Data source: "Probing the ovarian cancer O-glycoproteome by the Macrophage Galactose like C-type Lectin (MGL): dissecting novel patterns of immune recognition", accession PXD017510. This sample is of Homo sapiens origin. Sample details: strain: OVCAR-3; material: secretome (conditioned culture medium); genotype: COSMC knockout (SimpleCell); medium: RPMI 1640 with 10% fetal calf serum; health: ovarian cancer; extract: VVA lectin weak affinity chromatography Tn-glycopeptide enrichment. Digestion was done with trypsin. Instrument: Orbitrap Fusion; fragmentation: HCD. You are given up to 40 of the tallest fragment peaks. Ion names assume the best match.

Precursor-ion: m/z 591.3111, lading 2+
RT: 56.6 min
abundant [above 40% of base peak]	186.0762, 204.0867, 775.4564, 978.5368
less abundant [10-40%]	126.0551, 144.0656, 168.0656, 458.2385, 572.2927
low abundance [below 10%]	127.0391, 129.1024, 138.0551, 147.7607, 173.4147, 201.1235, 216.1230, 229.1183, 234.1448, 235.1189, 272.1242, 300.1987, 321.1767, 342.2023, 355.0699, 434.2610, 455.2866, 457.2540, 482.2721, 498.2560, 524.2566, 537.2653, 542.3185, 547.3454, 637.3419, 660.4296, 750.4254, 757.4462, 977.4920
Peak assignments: -
Best hit: no confident match